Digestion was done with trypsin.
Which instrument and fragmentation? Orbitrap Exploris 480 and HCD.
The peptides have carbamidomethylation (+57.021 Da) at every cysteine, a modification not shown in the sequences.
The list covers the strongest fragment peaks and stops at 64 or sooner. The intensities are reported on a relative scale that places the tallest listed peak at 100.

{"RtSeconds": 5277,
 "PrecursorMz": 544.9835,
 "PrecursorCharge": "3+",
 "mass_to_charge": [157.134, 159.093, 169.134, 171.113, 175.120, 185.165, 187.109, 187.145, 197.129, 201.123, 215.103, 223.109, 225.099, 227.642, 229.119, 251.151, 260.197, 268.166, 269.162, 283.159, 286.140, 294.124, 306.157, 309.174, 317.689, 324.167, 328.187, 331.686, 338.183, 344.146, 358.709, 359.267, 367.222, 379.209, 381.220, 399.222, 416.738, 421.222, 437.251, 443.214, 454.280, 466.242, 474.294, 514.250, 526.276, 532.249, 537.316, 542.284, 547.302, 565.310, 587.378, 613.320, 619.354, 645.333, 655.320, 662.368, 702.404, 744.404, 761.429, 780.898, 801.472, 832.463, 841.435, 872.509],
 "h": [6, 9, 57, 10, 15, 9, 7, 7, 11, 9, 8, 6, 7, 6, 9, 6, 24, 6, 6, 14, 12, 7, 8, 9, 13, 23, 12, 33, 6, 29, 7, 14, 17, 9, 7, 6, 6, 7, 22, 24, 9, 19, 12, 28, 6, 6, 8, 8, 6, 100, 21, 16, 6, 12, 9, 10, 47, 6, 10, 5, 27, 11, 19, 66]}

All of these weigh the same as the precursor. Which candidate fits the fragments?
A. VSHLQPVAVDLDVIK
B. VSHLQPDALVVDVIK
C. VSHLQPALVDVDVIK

A - VSHLQPVAVDLDVIK. Per candidate, the matched b and y ions number 18 for A, 10 for B and 10 for C.

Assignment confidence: firm, 99%
Peak annotations:
int. PV-CO 169.134
int. VA 171.113
b2 187.109
int. PV 197.129
int. DL-CO 201.123
int. VD 215.103
int. SH 225.099
int. DL 229.119
int. HL 251.151
y2 260.197
int. PVA 268.166
b5++ 283.159
int. AVD 286.140
b3-H2O 306.157
b3 324.167
int. VDL 328.187
b6++ 331.686
int. SHL 338.183
int. DLD 344.146
y3 359.267
int. HLQ 379.209
b7++ 381.220
int. AVDL 399.222
b8++ 416.738
b4 437.251
int. VDLD 443.214
int. SHLQ 466.242
y4 474.294
a5 537.316
b5-H2O 547.302
b5 565.310
y5 587.378
b6-NH3 645.333
b6 662.368
y6 702.404
b7-NH3 744.404
b7 761.429
y7 801.472
b8 832.463
y8 872.509